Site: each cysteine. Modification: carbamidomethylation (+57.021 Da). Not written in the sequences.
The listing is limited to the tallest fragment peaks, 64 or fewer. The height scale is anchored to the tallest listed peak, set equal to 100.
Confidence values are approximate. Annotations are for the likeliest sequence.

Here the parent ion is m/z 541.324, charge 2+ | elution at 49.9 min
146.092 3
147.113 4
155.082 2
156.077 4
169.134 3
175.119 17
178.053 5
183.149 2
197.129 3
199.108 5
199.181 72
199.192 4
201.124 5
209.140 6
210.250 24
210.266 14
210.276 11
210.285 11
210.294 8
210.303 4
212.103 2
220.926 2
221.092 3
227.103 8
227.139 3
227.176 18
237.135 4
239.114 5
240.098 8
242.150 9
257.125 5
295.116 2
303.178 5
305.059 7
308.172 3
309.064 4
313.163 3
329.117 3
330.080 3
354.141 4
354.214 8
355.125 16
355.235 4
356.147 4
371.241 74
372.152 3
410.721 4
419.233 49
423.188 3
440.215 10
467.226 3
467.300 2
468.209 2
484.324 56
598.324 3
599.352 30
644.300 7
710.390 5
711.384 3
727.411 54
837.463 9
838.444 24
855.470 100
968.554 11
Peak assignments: [(175.119, "y1 +R"), (371.241, "y3 +PV"), (484.324, "y4 +I"), (599.352, "y5 +D"), (727.411, "y6 +Q"), (855.470, "y7 +Q"), (968.554, "y8 +I"), (227.176, "b2 +II"), (355.235, "b3 +Q"), (598.324, "b5 +QD"), (354.214, "y3-NH3"), (467.300, "y4-NH3"), (710.390, "y6-NH3"), (837.463, "y7-H2O"), (838.444, "y7-NH3"), (419.233, "y7-H2O++"), (199.181, "a2"), (169.134, "int PV-CO"), (197.129, "int PV"), (242.150, "int IQ"), (257.125, "int QQ"), (372.152, "int QQD")]
Proposed peptide: IIQQDIPVR (confidence 99%)
Formula: C48H84N14O14 | Theoretical neutral mass: 1080.6291 Da | Intensity explained: 71% | Bonds covered: 7 of 8 | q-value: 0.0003 | Protein: Murinoglobulin-1 (Mug1, P28665) | Precursor neutral mass: 1080.633 Da

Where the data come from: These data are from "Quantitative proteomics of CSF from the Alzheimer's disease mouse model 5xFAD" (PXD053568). Derived from Mus musculus. Conditions of this sample: material: cerebrospinal fluid. Proteolytic enzyme: trypsin. Spectra from Q Exactive HF, fragmentation method HCD.